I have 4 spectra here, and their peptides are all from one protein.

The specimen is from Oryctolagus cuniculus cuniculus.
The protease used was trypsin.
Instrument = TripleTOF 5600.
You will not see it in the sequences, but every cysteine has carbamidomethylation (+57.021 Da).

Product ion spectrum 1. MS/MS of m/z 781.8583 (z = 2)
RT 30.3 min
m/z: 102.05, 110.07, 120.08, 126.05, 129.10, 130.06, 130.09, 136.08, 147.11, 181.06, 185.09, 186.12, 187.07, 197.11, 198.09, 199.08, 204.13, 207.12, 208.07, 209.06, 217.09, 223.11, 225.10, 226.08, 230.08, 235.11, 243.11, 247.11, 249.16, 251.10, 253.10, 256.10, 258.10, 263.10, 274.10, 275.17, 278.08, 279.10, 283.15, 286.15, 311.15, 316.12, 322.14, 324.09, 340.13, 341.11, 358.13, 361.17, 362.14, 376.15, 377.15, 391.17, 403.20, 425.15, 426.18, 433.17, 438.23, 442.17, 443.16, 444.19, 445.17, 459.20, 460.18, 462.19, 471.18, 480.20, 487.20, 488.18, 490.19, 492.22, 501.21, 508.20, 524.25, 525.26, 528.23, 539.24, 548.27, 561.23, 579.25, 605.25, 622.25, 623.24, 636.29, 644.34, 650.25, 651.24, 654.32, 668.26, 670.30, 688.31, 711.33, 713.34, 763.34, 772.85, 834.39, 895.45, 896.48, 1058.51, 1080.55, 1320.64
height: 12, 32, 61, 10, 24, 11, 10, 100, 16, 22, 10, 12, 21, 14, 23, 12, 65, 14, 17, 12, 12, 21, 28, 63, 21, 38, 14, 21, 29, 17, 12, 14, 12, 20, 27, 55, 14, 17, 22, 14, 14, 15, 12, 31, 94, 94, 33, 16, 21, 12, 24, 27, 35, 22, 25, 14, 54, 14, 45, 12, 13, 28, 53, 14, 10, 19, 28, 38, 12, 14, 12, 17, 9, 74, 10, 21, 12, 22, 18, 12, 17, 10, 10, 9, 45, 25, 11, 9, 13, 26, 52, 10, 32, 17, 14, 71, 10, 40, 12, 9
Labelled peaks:
147.11  y1
204.13  y2
275.17  y3
438.23  y4
525.26  y5
654.32  y6
711.33  y7
895.45  y9
1058.51  y10
243.11  b2
358.13  b3
668.26  b5
130.09  y1-NH3
186.12  y2-H2O
636.29  y6-H2O
225.10  b2-H2O
226.08  b2-NH3
340.13  b3-H2O
341.11  b3-NH3
487.20  b4-H2O
488.18  b4-NH3
650.25  b5-H2O
651.24  b5-NH3
763.34  b6-H2O
834.39  b7-H2O
772.85  prec-H2O^2
187.07  internal-GE
235.11  internal-YA
251.10  internal-SY
263.10  internal-DF
274.10  internal-GES
322.14  internal-SYA
377.15  internal-NDF
102.05  imm(E)
120.08  imm(F)
136.08  imm(Y)
Sequence: QNDFYIAGESYAGK 99%

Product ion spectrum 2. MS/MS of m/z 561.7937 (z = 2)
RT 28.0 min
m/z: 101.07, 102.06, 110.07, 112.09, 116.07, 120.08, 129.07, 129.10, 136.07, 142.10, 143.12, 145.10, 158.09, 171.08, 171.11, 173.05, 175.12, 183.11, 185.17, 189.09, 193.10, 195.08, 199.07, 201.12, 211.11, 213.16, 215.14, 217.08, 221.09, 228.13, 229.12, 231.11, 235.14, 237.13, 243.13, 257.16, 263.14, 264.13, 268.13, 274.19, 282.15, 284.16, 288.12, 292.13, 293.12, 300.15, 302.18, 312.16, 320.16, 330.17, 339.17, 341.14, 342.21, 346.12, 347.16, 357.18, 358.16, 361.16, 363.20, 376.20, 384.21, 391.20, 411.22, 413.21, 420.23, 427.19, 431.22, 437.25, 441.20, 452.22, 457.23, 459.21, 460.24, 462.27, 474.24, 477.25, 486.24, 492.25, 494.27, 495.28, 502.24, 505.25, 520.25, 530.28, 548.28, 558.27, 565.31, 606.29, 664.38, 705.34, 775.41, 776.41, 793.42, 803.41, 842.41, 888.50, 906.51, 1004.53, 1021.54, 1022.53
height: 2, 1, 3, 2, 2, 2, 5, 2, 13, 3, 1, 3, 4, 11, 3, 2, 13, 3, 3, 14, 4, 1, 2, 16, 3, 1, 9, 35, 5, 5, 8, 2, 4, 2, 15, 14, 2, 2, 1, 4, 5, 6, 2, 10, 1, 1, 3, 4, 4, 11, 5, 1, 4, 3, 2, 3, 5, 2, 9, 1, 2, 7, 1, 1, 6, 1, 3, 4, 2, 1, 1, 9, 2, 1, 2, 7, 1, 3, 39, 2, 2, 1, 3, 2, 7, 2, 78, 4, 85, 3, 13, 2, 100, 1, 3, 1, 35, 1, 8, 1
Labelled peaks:
175.12  y1
274.19  y2
437.25  y3
494.27  y4
565.31  y5
664.38  y6
793.42  y7
906.51  y8
1021.54  y9
217.08  b2
330.17  b3
459.21  b4
558.27  b5
158.09  y1-NH3
257.16  y2-NH3
420.23  y3-NH3
477.25  y4-NH3
548.28  y5-NH3
775.41  y7-H2O
776.41  y7-NH3
888.50  y8-H2O
199.07  b2-H2O
312.16  b3-H2O
441.20  b4-H2O
189.09  a2
302.18  a3
431.22  a4
101.07  internal-AG-CO
129.07  internal-AG
143.12  internal-VA-CO
171.11  internal-VA
193.10  internal-GY-CO
201.12  internal-DI-CO
215.14  internal-IE-CO
221.09  internal-GY
228.13  internal-VAG
229.12  internal-DI
235.14  internal-YV-CO
243.13  internal-IE
263.14  internal-YV
292.13  internal-AGY
320.16  internal-GYV
342.21  internal-IEV
357.18  internal-EVAG
358.16  internal-DIE
391.20  internal-VAGY
457.23  internal-DIEV
102.06  imm(E)
112.09  imm(R-NH3)
136.07  imm(Y)
Sequence: TDIEVAGYVR 99%

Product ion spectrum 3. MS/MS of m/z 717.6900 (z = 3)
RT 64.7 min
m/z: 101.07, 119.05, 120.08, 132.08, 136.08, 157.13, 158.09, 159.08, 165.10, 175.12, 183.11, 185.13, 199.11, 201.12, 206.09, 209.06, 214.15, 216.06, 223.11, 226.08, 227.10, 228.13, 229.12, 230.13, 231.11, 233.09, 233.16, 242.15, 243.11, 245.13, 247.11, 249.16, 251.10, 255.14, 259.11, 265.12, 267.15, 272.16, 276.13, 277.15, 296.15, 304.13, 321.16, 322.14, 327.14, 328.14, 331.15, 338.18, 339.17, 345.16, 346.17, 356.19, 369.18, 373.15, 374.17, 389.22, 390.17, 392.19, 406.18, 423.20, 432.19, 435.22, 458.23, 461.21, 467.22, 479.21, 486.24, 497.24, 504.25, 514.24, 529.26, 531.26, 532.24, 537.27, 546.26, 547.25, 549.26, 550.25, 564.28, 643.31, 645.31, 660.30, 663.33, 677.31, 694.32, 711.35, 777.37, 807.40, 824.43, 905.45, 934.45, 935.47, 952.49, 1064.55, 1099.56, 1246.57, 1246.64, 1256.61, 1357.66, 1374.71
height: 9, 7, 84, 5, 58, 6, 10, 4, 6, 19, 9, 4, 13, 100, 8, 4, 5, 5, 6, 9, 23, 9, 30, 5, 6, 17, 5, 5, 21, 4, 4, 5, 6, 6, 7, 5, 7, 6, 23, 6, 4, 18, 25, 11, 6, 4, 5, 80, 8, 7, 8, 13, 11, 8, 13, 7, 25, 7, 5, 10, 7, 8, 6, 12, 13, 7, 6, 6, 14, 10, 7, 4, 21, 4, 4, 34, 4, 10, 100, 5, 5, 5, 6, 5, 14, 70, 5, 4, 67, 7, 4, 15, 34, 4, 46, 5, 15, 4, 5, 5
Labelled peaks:
175.12  y1
338.18  y2
467.22  y3
564.28  y4
711.35  y5
824.43  y6
952.49  y7
1099.56  y8
1246.64  y9
1374.71  y10
229.12  b2
479.21  b4
550.25  b5
663.33  b6
777.37  b7
905.45  b8
158.09  y1-NH3
321.16  y2-NH3
546.26  y4-H2O
547.25  y4-NH3
694.32  y5-NH3
807.40  y6-NH3
935.47  y7-NH3
1357.66  y10-NH3
374.17  b3-H2O
461.21  b4-H2O
532.24  b5-H2O
645.31  b6-H2O
201.12  a2
157.13  internal-AL-CO
185.13  internal-AL
214.15  internal-QL-CO
223.11  internal-YS-CO
227.10  internal-PE
228.13  internal-LN
233.09  internal-YS-H2O
242.15  internal-QL
243.11  internal-NQ
245.13  internal-FP
251.10  internal-YS
272.16  internal-SAL
276.13  internal-QF
304.13  internal-YSA-H2O
322.14  internal-YSA
356.19  internal-LNQ
389.22  internal-FQL
423.20  internal-QFF
435.22  internal-LYSA
101.07  imm(Q)
120.08  imm(F)
136.08  imm(Y)
Sequence: DLYSALNQFFQLFPEYR 99%

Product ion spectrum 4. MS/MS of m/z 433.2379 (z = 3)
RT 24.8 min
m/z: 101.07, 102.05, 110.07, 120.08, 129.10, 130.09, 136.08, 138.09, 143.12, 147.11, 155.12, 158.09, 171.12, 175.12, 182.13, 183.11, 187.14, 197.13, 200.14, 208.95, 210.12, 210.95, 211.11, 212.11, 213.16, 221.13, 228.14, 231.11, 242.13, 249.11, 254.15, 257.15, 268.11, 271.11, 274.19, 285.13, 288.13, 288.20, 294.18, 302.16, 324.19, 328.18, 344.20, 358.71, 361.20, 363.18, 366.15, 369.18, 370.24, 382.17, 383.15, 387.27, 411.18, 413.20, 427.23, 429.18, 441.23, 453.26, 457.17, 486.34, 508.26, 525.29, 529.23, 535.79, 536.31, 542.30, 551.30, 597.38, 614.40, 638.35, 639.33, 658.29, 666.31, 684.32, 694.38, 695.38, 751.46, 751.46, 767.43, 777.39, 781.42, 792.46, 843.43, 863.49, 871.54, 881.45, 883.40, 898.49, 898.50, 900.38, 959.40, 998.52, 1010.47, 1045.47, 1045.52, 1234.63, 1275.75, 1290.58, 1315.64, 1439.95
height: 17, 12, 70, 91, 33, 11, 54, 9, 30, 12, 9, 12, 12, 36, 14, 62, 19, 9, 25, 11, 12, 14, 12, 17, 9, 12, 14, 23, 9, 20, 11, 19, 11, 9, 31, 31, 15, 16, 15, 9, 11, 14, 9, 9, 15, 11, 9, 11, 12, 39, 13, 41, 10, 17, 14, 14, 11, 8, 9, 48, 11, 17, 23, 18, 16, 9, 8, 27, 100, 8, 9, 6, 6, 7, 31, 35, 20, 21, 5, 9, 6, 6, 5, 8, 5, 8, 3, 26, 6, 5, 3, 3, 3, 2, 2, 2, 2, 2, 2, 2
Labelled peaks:
175.12  y1
274.19  y2
387.27  y3
486.34  y4
614.40  y5
751.46  y6
535.79  y9^2
228.14  b2
684.32  b6
158.09  y1-NH3
370.24  y3-NH3
597.38  y5-NH3
210.12  b2-H2O
211.11  b2-NH3
382.17  b4-H2O
383.15  b4-NH3
666.31  b6-H2O
200.14  a2
427.23  prec-H2O^3
213.16  internal-VI
285.13  internal-FH
110.07  imm(H)
120.08  imm(F)
Sequence: QVGDFHQVIVR 99%

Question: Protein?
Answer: Carboxypeptidase (CPVL, G1TBX4).

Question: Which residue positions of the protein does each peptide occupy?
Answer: DLYSALNQFFQLFPEYR (180-196), QNDFYIAGESYAGK (197-210), TDIEVAGYVR (426-435), QVGDFHQVIVR (436-446).

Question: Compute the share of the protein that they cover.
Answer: Coverage by residue: 52 of 478 (11%).